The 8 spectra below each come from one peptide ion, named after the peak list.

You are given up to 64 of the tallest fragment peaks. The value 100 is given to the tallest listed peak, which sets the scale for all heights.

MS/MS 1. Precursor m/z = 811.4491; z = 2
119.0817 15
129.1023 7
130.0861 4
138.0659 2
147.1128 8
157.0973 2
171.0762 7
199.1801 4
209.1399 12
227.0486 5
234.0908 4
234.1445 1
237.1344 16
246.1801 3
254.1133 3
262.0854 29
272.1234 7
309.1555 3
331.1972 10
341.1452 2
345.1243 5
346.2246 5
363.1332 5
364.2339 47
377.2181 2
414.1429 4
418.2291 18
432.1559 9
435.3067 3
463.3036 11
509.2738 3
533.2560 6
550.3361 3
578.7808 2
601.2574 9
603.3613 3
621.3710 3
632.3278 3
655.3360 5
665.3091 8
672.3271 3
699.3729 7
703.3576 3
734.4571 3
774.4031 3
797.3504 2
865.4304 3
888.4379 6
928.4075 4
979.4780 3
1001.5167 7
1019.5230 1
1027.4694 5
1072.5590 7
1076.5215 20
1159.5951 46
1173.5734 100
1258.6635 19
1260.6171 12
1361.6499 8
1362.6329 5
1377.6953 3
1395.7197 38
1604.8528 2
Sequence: LIHVSALNAAVDSPSK [99%]
Mods: none
Formula: C71H120N20O23
Matched intensity: 51%
Source protein: NADH dehydrogenase [ubiquinone] 1 alpha subcomplex subunit 9, mitochondrial (NEMVEDRAFT_v1g246453, A7SNV3)
Position in protein: 156-171
Fragment matches:
119.0817 15 ?
129.1023 7 y1-H2O
130.0861 4 y1-NH3
138.0659 2 ?
147.1128 8 y1
157.0973 2 ?
171.0762 7 ?
199.1801 4 a2
209.1399 12 internal-HV-CO
227.0486 5 ?
234.0908 4 ?
234.1445 1 y2
237.1344 16 internal-HV
246.1801 3 ?
254.1133 3 internal-SPS-H2O
262.0854 29 ?
272.1234 7 internal-SPS
309.1555 3 ?
331.1972 10 y3
341.1452 2 ?
345.1243 5 ?
346.2246 5 b3-H2O
363.1332 5 ?
364.2339 47 b3
377.2181 2 ?
414.1429 4 ?
418.2291 18 y4
432.1559 9 ?
435.3067 3 a4
463.3036 11 b4
509.2738 3 ?
533.2560 6 y5
550.3361 3 b5
578.7808 2 ?
601.2574 9 ?
603.3613 3 b6-H2O
621.3710 3 b6
632.3278 3 y6
655.3360 5 ?
665.3091 8 ?
672.3271 3 ?
699.3729 7 ?
703.3576 3 y7
734.4571 3 b7
774.4031 3 y8
797.3504 2 ?
865.4304 3 ?
888.4379 6 y9
928.4075 4 ?
979.4780 3 ?
1001.5167 7 y10
1019.5230 1 ?
1027.4694 5 ?
1072.5590 7 y11
1076.5215 20 ?
1159.5951 46 y12
1173.5734 100 ?
1258.6635 19 y13
1260.6171 12 ?
1361.6499 8 ?
1362.6329 5 ?
1377.6953 3 ?
1395.7197 38 y14
1604.8528 2 ?

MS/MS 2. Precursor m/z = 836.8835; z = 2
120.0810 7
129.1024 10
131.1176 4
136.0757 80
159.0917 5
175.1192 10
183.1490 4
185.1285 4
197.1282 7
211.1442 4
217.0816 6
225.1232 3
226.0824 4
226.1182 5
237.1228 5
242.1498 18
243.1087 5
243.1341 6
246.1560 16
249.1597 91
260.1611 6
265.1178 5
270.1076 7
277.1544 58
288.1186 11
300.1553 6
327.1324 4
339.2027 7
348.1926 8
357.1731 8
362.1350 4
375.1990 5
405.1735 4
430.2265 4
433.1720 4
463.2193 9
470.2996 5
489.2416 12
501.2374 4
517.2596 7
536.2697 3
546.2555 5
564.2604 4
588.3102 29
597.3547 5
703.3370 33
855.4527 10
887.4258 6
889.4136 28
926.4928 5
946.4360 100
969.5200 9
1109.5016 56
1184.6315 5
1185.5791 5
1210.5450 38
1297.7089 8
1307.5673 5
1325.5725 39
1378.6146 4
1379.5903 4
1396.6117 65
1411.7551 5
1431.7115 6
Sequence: YLADTYGWDVNEAR [99%]
Mods: none
Formula: C75H105N19O25
Matched intensity: 79%
Fragment matches:
120.0810 7 ?
129.1024 10 ?
131.1176 4 ?
136.0757 80 imm(Y)
159.0917 5 imm(W)
175.1192 10 y1
183.1490 4 ?
185.1285 4 internal-LA
197.1282 7 ?
211.1442 4 ?
217.0816 6 internal-DT
225.1232 3 ?
226.0824 4 ?
226.1182 5 ?
237.1228 5 internal-TY-CO
242.1498 18 ?
243.1087 5 ?
243.1341 6 ?
246.1560 16 y2
249.1597 91 a2
260.1611 6 ?
265.1178 5 internal-TY
270.1076 7 internal-ADT-H2O
277.1544 58 b2
288.1186 11 internal-ADT
300.1553 6 internal-LAD
327.1324 4 ?
339.2027 7 ?
348.1926 8 b3
357.1731 8 ?
362.1350 4 ?
375.1990 5 y3
405.1735 4 ?
430.2265 4 ?
433.1720 4 ?
463.2193 9 b4
470.2996 5 ?
489.2416 12 y4
501.2374 4 ?
517.2596 7 ?
536.2697 3 a5
546.2555 5 b5-H2O
564.2604 4 b5
588.3102 29 y5
597.3547 5 ?
703.3370 33 y6
855.4527 10 ?
887.4258 6 ?
889.4136 28 y7
926.4928 5 ?
946.4360 100 y8
969.5200 9 ?
1109.5016 56 y9
1184.6315 5 ?
1185.5791 5 ?
1210.5450 38 y10
1297.7089 8 ?
1307.5673 5 y11-H2O
1325.5725 39 y11
1378.6146 4 ?
1379.5903 4 y12-NH3
1396.6117 65 y12
1411.7551 5 ?
1431.7115 6 ?

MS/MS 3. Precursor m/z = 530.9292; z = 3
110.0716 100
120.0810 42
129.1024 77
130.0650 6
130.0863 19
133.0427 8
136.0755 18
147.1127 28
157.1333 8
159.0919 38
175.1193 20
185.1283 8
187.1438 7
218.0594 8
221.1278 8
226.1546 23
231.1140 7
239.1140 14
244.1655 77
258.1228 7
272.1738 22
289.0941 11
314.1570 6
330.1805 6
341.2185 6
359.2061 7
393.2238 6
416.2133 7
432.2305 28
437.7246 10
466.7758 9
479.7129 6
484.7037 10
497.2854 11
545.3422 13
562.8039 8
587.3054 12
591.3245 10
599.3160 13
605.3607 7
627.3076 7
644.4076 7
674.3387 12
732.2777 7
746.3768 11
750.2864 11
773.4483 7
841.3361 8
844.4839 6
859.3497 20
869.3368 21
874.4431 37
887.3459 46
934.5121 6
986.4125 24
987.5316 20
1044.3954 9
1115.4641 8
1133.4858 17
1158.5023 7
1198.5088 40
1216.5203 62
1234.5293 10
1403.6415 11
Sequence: HTTYSC(cam)HVFTIPK [99%]
Mods: carbamidomethylation on C6
Formula: C72H107N19O20S
Matched intensity: 57%
Source protein: DOMON domain-containing protein (NEMVEDRAFT_v1g79900, A7RFN8)
Position in protein: 204-216
Fragment matches:
110.0716 100 imm(H)
120.0810 42 imm(F)
129.1024 77 y1-H2O
130.0650 6 ?
130.0863 19 y1-NH3
133.0427 8 imm(C(cam))
136.0755 18 imm(Y)
147.1127 28 y1
157.1333 8 ?
159.0919 38 ?
175.1193 20 ?
185.1283 8 ?
187.1438 7 ?
218.0594 8 ?
221.1278 8 ?
226.1546 23 y2-H2O
231.1140 7 ?
239.1140 14 b2
244.1655 77 y2
258.1228 7 ?
272.1738 22 ?
289.0941 11 ?
314.1570 6 ?
330.1805 6 ?
341.2185 6 ?
359.2061 7 ?
393.2238 6 ?
416.2133 7 ?
432.2305 28 ?
437.7246 10 ?
466.7758 9 ?
479.7129 6 ?
484.7037 10 b8-H2O²⁺
497.2854 11 ?
545.3422 13 ?
562.8039 8 ?
587.3054 12 ?
591.3245 10 ?
599.3160 13 ?
605.3607 7 y5
627.3076 7 ?
644.4076 7 ?
674.3387 12 ?
732.2777 7 b6-H2O
746.3768 11 ?
750.2864 11 b6
773.4483 7 ?
841.3361 8 ?
844.4839 6 ?
859.3497 20 a7
869.3368 21 b7-H2O
874.4431 37 ?
887.3459 46 b7
934.5121 6 ?
986.4125 24 b8
987.5316 20 ?
1044.3954 9 ?
1115.4641 8 b9-H2O
1133.4858 17 b9
1158.5023 7 ?
1198.5088 40 ?
1216.5203 62 b10-H2O
1234.5293 10 b10
1403.6415 11 ?

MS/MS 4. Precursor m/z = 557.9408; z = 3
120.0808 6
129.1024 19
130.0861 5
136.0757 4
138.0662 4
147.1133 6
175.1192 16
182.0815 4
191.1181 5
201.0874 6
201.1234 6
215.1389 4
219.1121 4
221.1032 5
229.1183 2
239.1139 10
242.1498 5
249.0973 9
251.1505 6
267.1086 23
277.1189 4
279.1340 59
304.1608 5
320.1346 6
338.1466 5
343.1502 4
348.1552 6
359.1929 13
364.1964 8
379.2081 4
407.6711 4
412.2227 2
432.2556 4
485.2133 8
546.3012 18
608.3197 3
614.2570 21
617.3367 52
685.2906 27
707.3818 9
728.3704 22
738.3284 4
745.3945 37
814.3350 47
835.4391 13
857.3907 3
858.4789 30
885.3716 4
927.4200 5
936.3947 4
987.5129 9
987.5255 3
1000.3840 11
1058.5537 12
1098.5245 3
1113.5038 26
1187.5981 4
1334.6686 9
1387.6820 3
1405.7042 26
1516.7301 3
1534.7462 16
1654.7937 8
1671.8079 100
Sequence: HEAFEAELQANKER [99%]
Mods: none
Formula: C71H110N22O25
Matched intensity: 70%
Source protein: Spectrin beta chain (NEMVEDRAFT_v1g165235, A7S1C0)
Position in protein: 1296-1309
Fragment matches:
120.0808 6 imm(F)
129.1024 19 ?
130.0861 5 ?
136.0757 4 ?
138.0662 4 ?
147.1133 6 ?
175.1192 16 y1
182.0815 4 ?
191.1181 5 internal-AF-CO
201.0874 6 internal-EA
201.1234 6 ?
215.1389 4 ?
219.1121 4 internal-AF
221.1032 5 ?
229.1183 2 ?
239.1139 10 a2
242.1498 5 internal-LQ
249.0973 9 b2-H2O
251.1505 6 ?
267.1086 23 b2
277.1189 4 internal-FE
279.1340 59 ?
304.1608 5 y2
320.1346 6 b3-H2O
338.1466 5 b3
343.1502 4 b6²⁺
348.1552 6 internal-EAF
359.1929 13 ?
364.1964 8 y6-H2O²⁺
379.2081 4 ?
407.6711 4 b7²⁺
412.2227 2 ?
432.2556 4 y3
485.2133 8 b4
546.3012 18 y4
608.3197 3 ?
614.2570 21 b5
617.3367 52 y5
685.2906 27 b6
707.3818 9 ?
728.3704 22 y6-NH3
738.3284 4 ?
745.3945 37 y6
814.3350 47 b7
835.4391 13 ?
857.3907 3 ?
858.4789 30 y7
885.3716 4 ?
927.4200 5 b8
936.3947 4 ?
987.5129 9 ?
987.5255 3 y8
1000.3840 11 ?
1058.5537 12 y9
1098.5245 3 ?
1113.5038 26 ?
1187.5981 4 y10
1334.6686 9 y11
1387.6820 3 ?
1405.7042 26 y12
1516.7301 3 y13-H2O
1534.7462 16 y13
1654.7937 8 ?
1671.8079 100 prec

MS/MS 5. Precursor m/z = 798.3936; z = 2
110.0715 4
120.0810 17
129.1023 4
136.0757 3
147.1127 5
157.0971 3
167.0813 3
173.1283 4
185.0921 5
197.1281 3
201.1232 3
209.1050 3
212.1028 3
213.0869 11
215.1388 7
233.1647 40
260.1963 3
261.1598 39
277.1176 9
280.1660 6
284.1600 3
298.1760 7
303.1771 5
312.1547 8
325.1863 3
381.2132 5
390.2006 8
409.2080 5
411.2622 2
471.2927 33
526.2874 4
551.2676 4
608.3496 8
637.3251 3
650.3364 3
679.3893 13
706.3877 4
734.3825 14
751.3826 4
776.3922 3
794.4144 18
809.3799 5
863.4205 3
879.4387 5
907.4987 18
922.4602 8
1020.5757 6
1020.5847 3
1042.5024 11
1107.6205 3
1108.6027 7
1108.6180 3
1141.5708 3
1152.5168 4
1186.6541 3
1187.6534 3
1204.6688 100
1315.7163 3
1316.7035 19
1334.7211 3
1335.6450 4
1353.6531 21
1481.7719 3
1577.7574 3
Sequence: ELPDVYQTVSESTK [90%]
Mods: none
Formula: C69H110N16O27
Matched intensity: 13%
Source protein: CDK5 regulatory subunit-associated protein 3 (NEMVEDRAFT_v1g165217, A7S1A2)
Position in protein: 192-205
Fragment matches:
110.0715 4 ?
120.0810 17 ?
129.1023 4 y1-H2O
136.0757 3 imm(Y)
147.1127 5 y1
157.0971 3 ?
167.0813 3 ?
173.1283 4 ?
185.0921 5 ?
197.1281 3 ?
201.1232 3 ?
209.1050 3 ?
212.1028 3 ?
213.0869 11 ?
215.1388 7 a2
233.1647 40 ?
260.1963 3 ?
261.1598 39 ?
277.1176 9 ?
280.1660 6 ?
284.1600 3 ?
298.1760 7 ?
303.1771 5 ?
312.1547 8 ?
325.1863 3 ?
381.2132 5 ?
390.2006 8 ?
409.2080 5 ?
411.2622 2 ?
471.2927 33 ?
526.2874 4 ?
551.2676 4 y5
608.3496 8 ?
637.3251 3 ?
650.3364 3 y6
679.3893 13 ?
706.3877 4 ?
734.3825 14 ?
751.3826 4 y7
776.3922 3 ?
794.4144 18 ?
809.3799 5 ?
863.4205 3 ?
879.4387 5 y8
907.4987 18 ?
922.4602 8 ?
1020.5757 6 ?
1020.5847 3 ?
1042.5024 11 y9
1107.6205 3 ?
1108.6027 7 ?
1108.6180 3 ?
1141.5708 3 y10
1152.5168 4 ?
1186.6541 3 ?
1187.6534 3 ?
1204.6688 100 ?
1315.7163 3 ?
1316.7035 19 ?
1334.7211 3 ?
1335.6450 4 y12-H2O
1353.6531 21 y12
1481.7719 3 ?
1577.7574 3 ?

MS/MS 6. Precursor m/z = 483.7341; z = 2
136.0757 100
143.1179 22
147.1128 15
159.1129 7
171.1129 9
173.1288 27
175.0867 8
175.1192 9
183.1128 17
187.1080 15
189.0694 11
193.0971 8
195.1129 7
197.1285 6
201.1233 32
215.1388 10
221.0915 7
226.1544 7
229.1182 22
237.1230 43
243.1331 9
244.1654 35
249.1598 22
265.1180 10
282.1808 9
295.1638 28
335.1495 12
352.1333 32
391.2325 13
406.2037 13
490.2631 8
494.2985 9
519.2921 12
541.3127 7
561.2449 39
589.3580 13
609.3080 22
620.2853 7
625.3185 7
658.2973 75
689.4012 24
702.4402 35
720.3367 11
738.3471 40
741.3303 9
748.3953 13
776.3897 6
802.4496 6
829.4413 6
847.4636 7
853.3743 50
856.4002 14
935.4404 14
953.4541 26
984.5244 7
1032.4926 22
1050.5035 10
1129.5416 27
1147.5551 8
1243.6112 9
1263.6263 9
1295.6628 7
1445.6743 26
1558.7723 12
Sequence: LDESMFPK [99%]
Mods: none
Formula: C43H67N9O14S
Matched intensity: 21%
Source protein: Uncharacterized protein (NEMVEDRAFT_v1g199730, A7RNJ0)
Position in protein: 192-199
Fragment matches:
136.0757 100 ?
143.1179 22 ?
147.1128 15 y1
159.1129 7 ?
171.1129 9 ?
173.1288 27 ?
175.0867 8 ?
175.1192 9 ?
183.1128 17 ?
187.1080 15 ?
189.0694 11 ?
193.0971 8 ?
195.1129 7 ?
197.1285 6 ?
201.1233 32 a2
215.1388 10 ?
221.0915 7 ?
226.1544 7 y2-H2O
229.1182 22 b2
237.1230 43 ?
243.1331 9 ?
244.1654 35 y2
249.1598 22 ?
265.1180 10 ?
282.1808 9 ?
295.1638 28 ?
335.1495 12 ?
352.1333 32 ?
391.2325 13 y3
406.2037 13 ?
490.2631 8 ?
494.2985 9 ?
519.2921 12 ?
541.3127 7 ?
561.2449 39 ?
589.3580 13 ?
609.3080 22 y5
620.2853 7 ?
625.3185 7 ?
658.2973 75 ?
689.4012 24 ?
702.4402 35 ?
720.3367 11 y6-H2O
738.3471 40 y6
741.3303 9 ?
748.3953 13 ?
776.3897 6 ?
802.4496 6 ?
829.4413 6 ?
847.4636 7 ?
853.3743 50 y7
856.4002 14 ?
935.4404 14 ?
953.4541 26 ?
984.5244 7 ?
1032.4926 22 ?
1050.5035 10 ?
1129.5416 27 ?
1147.5551 8 ?
1243.6112 9 ?
1263.6263 9 ?
1295.6628 7 ?
1445.6743 26 ?
1558.7723 12 ?

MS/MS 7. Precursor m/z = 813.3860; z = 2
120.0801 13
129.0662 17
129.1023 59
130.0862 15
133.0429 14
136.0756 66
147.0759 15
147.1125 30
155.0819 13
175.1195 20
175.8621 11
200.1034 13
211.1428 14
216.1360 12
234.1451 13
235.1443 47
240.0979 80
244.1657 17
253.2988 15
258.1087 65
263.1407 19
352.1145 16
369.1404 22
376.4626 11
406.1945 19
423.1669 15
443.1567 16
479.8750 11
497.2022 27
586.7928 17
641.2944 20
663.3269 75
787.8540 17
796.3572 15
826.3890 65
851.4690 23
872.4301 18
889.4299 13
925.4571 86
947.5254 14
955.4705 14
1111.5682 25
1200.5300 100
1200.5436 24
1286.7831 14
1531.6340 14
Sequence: EQEQSVVYGSIDSGK [99%]
Mods: none
Formula: C68H108N18O28
Matched intensity: 56%
Fragment matches:
120.0801 13 ?
129.0662 17 ?
129.1023 59 y1-H2O
130.0862 15 y1-NH3
133.0429 14 ?
136.0756 66 imm(Y)
147.0759 15 ?
147.1125 30 y1
155.0819 13 ?
175.1195 20 ?
175.8621 11 ?
200.1034 13 ?
211.1428 14 ?
216.1360 12 ?
234.1451 13 ?
235.1443 47 internal-VY-CO
240.0979 80 b2-H2O
244.1657 17 ?
253.2988 15 ?
258.1087 65 b2
263.1407 19 internal-VY
352.1145 16 ?
369.1404 22 b3-H2O
376.4626 11 ?
406.1945 19 y4
423.1669 15 ?
443.1567 16 ?
479.8750 11 ?
497.2022 27 b4-H2O
586.7928 17 ?
641.2944 20 ?
663.3269 75 y7
787.8540 17 ?
796.3572 15 ?
826.3890 65 y8
851.4690 23 ?
872.4301 18 ?
889.4299 13 ?
925.4571 86 y9
947.5254 14 ?
955.4705 14 ?
1111.5682 25 y11
1200.5300 100 ?
1200.5436 24 ?
1286.7831 14 ?
1531.6340 14 ?

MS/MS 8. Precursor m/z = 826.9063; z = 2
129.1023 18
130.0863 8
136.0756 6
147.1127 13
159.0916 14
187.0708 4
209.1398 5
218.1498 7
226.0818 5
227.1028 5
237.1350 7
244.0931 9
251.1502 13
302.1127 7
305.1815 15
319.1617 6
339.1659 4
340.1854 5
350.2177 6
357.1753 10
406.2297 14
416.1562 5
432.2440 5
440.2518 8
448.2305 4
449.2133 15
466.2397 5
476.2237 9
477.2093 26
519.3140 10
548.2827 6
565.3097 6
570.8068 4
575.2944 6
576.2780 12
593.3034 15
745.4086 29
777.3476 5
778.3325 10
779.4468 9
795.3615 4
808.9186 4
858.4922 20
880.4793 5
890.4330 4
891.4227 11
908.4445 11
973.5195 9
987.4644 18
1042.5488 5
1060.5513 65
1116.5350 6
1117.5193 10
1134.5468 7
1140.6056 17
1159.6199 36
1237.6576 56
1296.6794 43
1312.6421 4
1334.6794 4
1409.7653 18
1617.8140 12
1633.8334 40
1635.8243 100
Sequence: WDNPPYTPHIIGDK [99%]
Mods: none
Formula: C77H109N19O22
Matched intensity: 19%
Source protein: P-type domain-containing protein (NEMVEDRAFT_v1g165897, A7S392)
Position in protein: 465-478
Fragment matches:
129.1023 18 y1-H2O
130.0863 8 y1-NH3
136.0756 6 imm(Y)
147.1127 13 y1
159.0916 14 imm(W)
187.0708 4 ?
209.1398 5 ?
218.1498 7 ?
226.0818 5 ?
227.1028 5 ?
237.1350 7 ?
244.0931 9 ?
251.1502 13 ?
302.1127 7 b2
305.1815 15 ?
319.1617 6 y3
339.1659 4 ?
340.1854 5 ?
350.2177 6 ?
357.1753 10 ?
406.2297 14 ?
416.1562 5 b3
432.2440 5 y4
440.2518 8 ?
448.2305 4 ?
449.2133 15 ?
466.2397 5 ?
476.2237 9 ?
477.2093 26 ?
519.3140 10 ?
548.2827 6 ?
565.3097 6 ?
570.8068 4 y10²⁺
575.2944 6 ?
576.2780 12 ?
593.3034 15 ?
745.4086 29 ?
777.3476 5 ?
778.3325 10 ?
779.4468 9 y7
795.3615 4 ?
808.9186 4 ?
858.4922 20 ?
880.4793 5 ?
890.4330 4 ?
891.4227 11 ?
908.4445 11 ?
973.5195 9 ?
987.4644 18 ?
1042.5488 5 ?
1060.5513 65 ?
1116.5350 6 ?
1117.5193 10 ?
1134.5468 7 ?
1140.6056 17 y10
1159.6199 36 ?
1237.6576 56 y11
1296.6794 43 ?
1312.6421 4 ?
1334.6794 4 ?
1409.7653 18 ?
1617.8140 12 ?
1633.8334 40 ?
1635.8243 100 ?

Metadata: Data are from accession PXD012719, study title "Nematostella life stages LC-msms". The material is from Nematostella vectensis. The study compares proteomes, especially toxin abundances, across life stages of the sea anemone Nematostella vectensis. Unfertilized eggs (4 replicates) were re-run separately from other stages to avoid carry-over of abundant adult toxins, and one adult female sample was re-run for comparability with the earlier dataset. Protein digestion was performed with trypsin. For these measurements the instrument was Q Exactive. Fragments with a clear isotope pattern were recalculated as singly charged ions.